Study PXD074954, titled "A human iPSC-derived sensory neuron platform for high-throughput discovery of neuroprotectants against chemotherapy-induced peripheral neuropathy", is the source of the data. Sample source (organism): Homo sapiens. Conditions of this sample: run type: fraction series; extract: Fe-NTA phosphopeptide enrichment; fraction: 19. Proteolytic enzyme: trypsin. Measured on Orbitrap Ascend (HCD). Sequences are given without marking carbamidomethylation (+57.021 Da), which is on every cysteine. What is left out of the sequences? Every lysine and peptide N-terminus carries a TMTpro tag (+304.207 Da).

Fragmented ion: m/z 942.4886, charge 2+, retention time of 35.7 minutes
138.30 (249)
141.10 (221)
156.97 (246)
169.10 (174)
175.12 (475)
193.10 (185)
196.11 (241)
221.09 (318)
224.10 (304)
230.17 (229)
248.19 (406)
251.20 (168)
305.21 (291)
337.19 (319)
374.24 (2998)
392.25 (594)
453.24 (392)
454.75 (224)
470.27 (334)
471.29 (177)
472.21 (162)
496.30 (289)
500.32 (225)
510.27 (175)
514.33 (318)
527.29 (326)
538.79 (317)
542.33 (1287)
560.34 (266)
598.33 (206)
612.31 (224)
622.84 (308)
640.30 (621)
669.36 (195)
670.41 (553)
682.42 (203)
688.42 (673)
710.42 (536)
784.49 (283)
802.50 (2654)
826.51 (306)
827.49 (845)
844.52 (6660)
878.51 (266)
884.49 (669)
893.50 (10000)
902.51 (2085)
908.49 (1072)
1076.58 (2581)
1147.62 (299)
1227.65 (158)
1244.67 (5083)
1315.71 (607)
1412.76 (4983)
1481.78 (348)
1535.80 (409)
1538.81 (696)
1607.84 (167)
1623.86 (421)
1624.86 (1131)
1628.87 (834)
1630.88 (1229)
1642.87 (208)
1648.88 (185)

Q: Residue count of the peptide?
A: Residues: 17.

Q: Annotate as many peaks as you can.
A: y1+ +R at 175.12, y4+ +PPT at 470.27, y5+ +G at 527.29, y6+ +A at 598.33, y7+ +A at 669.36, y10+ +PAA at 908.49, y10++ at 454.75, y12+ +PA at 1076.58, y12++ at 538.79, y13+ +A at 1147.62, y14+ +P at 1244.67, y14++ at 622.84, y15+ +A at 1315.71, y16+ +P at 1412.76, b1+ +S(+79.97) at 472.21, b3+ +PA at 640.30, y4-NH3+ at 453.24, y5-NH3+ at 510.27, y14-NH3+ at 1227.65, b2-H3PO4+ at 471.29, b3-H3PO4+ at 542.33, b5-H3PO4+ at 710.42, b7-H3PO4+ at 878.51, a3+ at 612.31, parent-H3PO4++ at 893.50, int(PA-CO) at 141.10, int(PA) at 169.10, int(PAPA) at 337.19, intact tag at 305.21

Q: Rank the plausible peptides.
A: S(+79.97)PAPAPAPAAAAGPPTR
Certainty: 0.99
Alternatives: none